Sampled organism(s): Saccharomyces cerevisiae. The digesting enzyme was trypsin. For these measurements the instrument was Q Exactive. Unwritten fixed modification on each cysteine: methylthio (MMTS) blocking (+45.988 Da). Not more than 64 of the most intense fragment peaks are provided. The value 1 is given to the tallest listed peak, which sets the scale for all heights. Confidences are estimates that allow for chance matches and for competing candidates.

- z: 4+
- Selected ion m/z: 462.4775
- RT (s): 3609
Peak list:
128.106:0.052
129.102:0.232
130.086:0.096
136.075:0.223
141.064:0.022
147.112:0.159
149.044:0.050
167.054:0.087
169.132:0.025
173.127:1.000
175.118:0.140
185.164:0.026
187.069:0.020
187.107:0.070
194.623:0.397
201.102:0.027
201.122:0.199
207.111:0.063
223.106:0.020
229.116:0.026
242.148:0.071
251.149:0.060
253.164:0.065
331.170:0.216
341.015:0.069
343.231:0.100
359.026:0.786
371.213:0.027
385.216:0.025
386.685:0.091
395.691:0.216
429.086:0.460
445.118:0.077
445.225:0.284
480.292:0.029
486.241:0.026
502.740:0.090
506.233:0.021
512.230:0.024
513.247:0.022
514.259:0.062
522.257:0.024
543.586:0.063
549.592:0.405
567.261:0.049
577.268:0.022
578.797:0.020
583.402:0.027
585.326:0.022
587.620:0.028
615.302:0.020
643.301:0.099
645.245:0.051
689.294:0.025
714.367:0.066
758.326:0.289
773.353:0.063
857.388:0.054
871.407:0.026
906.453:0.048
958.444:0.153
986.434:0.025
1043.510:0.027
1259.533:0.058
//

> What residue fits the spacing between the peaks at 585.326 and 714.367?
Measured gap 129.041 versus residue mass 129.043: a match to glutamate (E).

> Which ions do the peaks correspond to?
175.118 (y1 +R), 194.623 (y3^2 +GR), 130.086 (y3^3), 331.170 (y6^2 +GTD), 395.691 (y7^2 +E), 445.225 (y8^2 +V), 502.740 (y9^2 +D), 567.261 (y10^2 +E), 689.294 (y12^2 +DE), 549.592 (y14^3 +LR), 201.122 (b2 +SL), 585.326 (b5 +LRD), 714.367 (b6 +E), 958.444 (b8 +ED), 371.213 (y3-17), 486.241 (y4-17), 773.353 (y7-17), 386.685 (y7-18^2), 173.127 (a2), 187.069 (int. EG), 229.116 (int. VE), 385.216 (int. LRD), 514.259 (int. LRDE)

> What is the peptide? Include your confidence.
SLLRDEEDVEGTDGRR
How sure: 99%

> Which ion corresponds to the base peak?
It is a2 at m/z 173.127: the first 2 residues (SL), charge 1+, minus CO.

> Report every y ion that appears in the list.
y1, y3, y6, y7, y8, y9, y10, y12 and y14.